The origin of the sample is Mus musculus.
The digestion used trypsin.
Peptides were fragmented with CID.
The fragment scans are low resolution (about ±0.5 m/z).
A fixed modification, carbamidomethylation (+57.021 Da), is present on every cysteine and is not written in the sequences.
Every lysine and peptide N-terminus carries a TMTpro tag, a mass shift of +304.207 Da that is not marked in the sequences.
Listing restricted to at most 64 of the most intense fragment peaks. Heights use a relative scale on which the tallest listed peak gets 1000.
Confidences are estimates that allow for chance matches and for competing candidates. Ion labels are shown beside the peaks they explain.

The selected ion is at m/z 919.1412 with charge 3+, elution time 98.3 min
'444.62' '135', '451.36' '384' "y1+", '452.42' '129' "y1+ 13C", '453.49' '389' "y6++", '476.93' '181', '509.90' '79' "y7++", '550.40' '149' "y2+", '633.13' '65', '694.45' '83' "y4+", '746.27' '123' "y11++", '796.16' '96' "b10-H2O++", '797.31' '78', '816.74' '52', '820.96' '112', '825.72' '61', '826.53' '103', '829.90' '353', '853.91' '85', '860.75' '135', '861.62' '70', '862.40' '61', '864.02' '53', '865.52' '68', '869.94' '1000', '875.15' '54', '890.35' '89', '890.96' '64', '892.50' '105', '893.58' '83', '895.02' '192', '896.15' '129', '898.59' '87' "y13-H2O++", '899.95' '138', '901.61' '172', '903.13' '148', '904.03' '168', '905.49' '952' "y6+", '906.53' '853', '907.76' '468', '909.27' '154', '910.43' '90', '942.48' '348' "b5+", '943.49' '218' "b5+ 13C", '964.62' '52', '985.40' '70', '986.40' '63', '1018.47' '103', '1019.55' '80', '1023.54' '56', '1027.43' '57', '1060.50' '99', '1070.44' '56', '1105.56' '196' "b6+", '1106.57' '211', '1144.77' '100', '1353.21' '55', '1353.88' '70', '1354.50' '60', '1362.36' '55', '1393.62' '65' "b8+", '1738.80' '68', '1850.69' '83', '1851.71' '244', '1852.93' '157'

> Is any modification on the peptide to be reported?
Yes, as follows: phosphorylation on S2.

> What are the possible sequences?
FS[+79.9663]PLLYCQSQELPNGSVK
Estimated probability: 90%
Other possibilities: FSPLLY[+79.9663]CQSQELPNGSVK - 5%
These differ only in where the modification sits.

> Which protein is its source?
Na(+)/H(+) exchange regulatory cofactor NHE-RF3 (Pdzk1, Q9JIL4), residues 333 to 350.

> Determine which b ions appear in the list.
b5, b6 and b8.

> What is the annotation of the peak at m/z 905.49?
m/z 905.49 is y6+: the last 6 residues (PNGSVK), charge 1+.